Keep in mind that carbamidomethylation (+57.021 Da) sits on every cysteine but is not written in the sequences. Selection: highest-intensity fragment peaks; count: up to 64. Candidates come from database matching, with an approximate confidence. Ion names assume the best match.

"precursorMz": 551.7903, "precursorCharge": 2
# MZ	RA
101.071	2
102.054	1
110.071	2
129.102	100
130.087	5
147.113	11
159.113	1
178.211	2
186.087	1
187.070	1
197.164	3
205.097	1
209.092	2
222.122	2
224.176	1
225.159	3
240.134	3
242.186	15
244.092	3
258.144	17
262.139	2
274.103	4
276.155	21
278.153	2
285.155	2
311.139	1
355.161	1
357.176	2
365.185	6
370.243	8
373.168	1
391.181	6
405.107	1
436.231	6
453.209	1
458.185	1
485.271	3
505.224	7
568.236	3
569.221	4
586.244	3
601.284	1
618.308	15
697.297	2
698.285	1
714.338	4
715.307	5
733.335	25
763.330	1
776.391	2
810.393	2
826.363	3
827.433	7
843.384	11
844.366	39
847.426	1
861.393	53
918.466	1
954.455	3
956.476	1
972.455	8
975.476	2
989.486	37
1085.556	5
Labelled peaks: y1 147.113, y2 276.155, y3 391.181, y4 505.224, y5 618.308, y6 733.335, y7 861.393, y8 989.486, b2 242.186, b3 370.243, b4 485.271, y1-H2O 129.102, y1-NH3 130.087, y2-H2O 258.144, y3-H2O 373.168, y5-NH3 601.284, y7-H2O 843.384, y7-NH3 844.366, y8-NH3 972.455, b2-H2O 224.176, b2-NH3 225.159, b7-NH3 810.393, internal QD 244.092, internal QDL 357.176, internal DLND 458.185, imm Q 101.071, imm E 102.054
Top candidate: LKQDLNDEK [firm]
Formula: C46H79N13O18 | Mass error: -0.5 ppm | Cleavages seen: 8 of 8 | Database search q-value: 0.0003 | Observed mass: 1101.566 Da

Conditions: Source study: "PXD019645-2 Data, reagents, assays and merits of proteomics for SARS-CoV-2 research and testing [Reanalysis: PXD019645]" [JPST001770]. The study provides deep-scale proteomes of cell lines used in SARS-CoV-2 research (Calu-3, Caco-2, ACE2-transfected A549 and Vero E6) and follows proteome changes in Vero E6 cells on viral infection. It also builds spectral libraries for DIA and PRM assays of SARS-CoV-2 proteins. Proteolysis was carried out with trypsin. MS used: Orbitrap Fusion Lumos.